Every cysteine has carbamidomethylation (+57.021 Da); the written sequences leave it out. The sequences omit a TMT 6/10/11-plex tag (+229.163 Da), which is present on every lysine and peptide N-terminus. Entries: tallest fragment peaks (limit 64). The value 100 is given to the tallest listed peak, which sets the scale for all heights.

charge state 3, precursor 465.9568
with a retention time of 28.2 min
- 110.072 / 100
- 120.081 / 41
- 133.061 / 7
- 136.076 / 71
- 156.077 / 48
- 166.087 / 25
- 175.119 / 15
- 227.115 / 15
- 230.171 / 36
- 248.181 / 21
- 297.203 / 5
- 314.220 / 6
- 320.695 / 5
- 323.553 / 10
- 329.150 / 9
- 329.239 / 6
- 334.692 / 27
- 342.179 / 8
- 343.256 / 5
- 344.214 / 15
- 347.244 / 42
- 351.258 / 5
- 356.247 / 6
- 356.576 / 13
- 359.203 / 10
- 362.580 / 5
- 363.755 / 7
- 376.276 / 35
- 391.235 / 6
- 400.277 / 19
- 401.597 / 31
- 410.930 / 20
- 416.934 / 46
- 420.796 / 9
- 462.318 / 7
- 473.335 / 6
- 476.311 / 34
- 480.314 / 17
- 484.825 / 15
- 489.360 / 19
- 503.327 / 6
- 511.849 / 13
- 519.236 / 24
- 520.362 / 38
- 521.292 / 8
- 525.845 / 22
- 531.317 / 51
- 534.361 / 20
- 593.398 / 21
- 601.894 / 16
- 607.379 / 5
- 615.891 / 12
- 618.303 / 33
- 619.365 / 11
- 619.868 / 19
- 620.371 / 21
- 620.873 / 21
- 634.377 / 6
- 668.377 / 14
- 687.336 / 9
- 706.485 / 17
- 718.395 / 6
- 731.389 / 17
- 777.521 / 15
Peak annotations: 166.09 y_1+, 329.15 y_2+, 420.80 b_3++, 484.83 b_4++, 534.36 b_5++, 615.89 b_6++, 363.76 b_2-NH3++, 476.31 b_4-NH3++, 525.85 b_5-NH3++, 607.38 b_6-NH3++, 120.08 immonium F, 136.08 immonium Y, 230.17 intact tag
Match: KRPQVYF
Conf.: 0.85
Alternatives: none of these, 0.15
Modifications: only the fixed ones
Chemical formula: C61[13C]8H108N14[15N]2O14
Matched intensity: 24%
Cleavages seen: 4 of 6
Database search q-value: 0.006
Residues the ladder does not order: K1-P3
Probable second peptide in the scan: VAMHLVCPSR, 3+, precursor 466.92. Ions: 175.12 y_1+, 359.20 y_3+, 400.28 b_2+, 519.24 y_4+, 531.32 b_3+, 618.30 y_5+, 668.38 b_4+, 731.39 y_6+

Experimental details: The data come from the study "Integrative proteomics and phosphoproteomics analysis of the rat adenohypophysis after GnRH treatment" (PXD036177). The analysed material came from Rattus norvegicus. Experimental condition: material: adenohypophysis; multiplexed conditions: negative control and GnRH (gonadorelin) treated. Protease used: trypsin. Mass spectrometer: Q Exactive HF. Fragmentation method: HCD.